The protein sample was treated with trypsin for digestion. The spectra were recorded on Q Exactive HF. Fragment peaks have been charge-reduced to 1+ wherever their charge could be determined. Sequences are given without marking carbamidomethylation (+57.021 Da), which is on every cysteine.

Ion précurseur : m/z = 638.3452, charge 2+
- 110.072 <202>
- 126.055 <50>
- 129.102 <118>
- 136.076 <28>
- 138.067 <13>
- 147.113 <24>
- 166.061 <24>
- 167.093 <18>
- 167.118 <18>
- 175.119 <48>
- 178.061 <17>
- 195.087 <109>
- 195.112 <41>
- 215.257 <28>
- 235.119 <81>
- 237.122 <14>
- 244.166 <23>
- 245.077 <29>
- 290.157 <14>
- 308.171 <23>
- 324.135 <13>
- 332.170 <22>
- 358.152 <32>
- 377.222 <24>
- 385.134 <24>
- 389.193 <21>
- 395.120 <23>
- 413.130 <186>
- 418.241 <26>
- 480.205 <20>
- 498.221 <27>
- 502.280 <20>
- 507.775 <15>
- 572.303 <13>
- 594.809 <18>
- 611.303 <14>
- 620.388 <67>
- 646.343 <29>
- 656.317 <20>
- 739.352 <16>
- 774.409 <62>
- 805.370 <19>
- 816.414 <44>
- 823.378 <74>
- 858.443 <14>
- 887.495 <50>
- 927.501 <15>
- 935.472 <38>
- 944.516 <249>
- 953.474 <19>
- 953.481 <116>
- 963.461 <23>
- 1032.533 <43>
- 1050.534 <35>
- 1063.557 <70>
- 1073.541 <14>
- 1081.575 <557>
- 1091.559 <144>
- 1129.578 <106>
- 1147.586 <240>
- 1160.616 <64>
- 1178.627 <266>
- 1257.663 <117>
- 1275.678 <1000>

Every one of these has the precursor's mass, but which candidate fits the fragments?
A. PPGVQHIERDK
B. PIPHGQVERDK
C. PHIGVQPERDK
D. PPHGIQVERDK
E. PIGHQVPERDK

Select D (PPHGIQVERDK). b and y ions matched: 8 for A, 9 for B, 7 for C, 15 for D and 6 for E.

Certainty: 0.99
Assignments: 110.072 (Imm-H), 129.102 (y(1)-H2O), 147.113 (y(1)), 167.118 (a(2)), 195.112 (b(2)), 308.171 (internal HGI), 332.170 (b(3)), 389.193 (b(4)), 418.241 (y(3)), 502.280 (b(5)), 507.775 (b(9)++), 646.343 (y(5)), 774.409 (y(6)), 858.443 (b(8)), 887.495 (y(7)), 927.501 (y(8)-NH3), 944.516 (y(8)), 1063.557 (y(9)-H2O), 1081.575 (y(9)), 1129.578 (b(10)), 1160.616 (y(10)-H2O), 1178.627 (y(10)), 1275.678 (precursor)